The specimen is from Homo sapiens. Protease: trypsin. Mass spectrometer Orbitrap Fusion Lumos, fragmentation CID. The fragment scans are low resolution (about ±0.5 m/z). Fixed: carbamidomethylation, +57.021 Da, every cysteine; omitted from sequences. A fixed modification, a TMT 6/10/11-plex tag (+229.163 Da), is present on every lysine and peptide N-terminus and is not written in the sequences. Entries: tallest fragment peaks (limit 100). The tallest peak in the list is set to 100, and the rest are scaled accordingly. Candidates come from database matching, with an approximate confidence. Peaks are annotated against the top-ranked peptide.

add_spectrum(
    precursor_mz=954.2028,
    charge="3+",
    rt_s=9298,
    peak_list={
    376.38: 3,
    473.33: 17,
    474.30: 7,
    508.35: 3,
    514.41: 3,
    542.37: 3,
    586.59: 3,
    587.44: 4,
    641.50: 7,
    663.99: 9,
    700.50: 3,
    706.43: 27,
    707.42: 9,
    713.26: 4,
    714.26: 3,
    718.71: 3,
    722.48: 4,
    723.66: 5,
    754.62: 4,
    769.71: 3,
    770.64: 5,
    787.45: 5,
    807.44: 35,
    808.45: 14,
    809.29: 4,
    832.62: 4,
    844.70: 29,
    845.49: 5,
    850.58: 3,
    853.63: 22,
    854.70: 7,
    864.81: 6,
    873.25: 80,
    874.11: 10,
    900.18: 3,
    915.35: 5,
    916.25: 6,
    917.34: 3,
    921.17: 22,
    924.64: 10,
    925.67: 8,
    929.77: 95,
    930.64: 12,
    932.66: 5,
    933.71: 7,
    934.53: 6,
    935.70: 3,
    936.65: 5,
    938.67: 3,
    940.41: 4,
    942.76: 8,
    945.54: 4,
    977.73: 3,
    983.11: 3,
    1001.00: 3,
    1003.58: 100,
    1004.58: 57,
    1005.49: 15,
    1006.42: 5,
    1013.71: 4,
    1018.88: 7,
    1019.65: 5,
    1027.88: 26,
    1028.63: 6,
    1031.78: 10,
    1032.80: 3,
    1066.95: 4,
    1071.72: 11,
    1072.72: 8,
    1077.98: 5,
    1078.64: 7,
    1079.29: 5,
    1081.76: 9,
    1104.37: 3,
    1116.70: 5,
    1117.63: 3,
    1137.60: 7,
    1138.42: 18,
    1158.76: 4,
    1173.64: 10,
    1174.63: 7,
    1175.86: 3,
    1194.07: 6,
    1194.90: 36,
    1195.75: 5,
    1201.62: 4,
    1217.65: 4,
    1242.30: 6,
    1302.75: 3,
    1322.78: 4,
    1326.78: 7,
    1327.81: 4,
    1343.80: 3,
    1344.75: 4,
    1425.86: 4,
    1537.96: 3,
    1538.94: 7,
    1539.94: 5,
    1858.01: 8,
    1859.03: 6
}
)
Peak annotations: 508.35 [y3 +FWR]; 706.43 [y5 +PT]; 807.44 [y6 +T]; 1003.58 [y8 +PV]; 1116.70 [y9 +L]; 1173.64 [y10 +G]; 542.37 [b3 +QLA]; 641.50 [b4 +V]; 754.62 [b5 +L]; 853.63 [b6 +V]; 924.64 [b7 +A]; 1071.72 [b8 +F]; 1158.76 [b9 +S]; 723.66 [b12(2+) +SVT]; 844.70 [b14(2+) +NQ]; 873.25 [b15(2+) +G]; 1858.01 [b16 +L]; 929.77 [b16(2+)]; 1027.88 [b18(2+) +PV]; 1343.80 [b23(2+)]; 514.41 [a3]; 707.42 [y5 isotope]; 854.70 [b6 isotope]; 1072.72 [b8 isotope]; 1117.63 [y9 isotope]; 1174.63 [y10 isotope]; 1859.03 [b16 isotope]
Plausible peptides:
1. QLAVLVAFSSVTNQGLPVTPTFWR | 0.99
PTMs: only the fixed ones
Chemical formula: C131[13C]4H211N32[15N]O35
Theoretical neutral mass: 2859.5850 Da
Precursor error: +0.6 ppm
Backbone bonds with an ion: 15 of 23
Source protein: Myb-binding protein 1A (MYBBP1A, Q9BQG0)
Observed mass: 2859.587 Da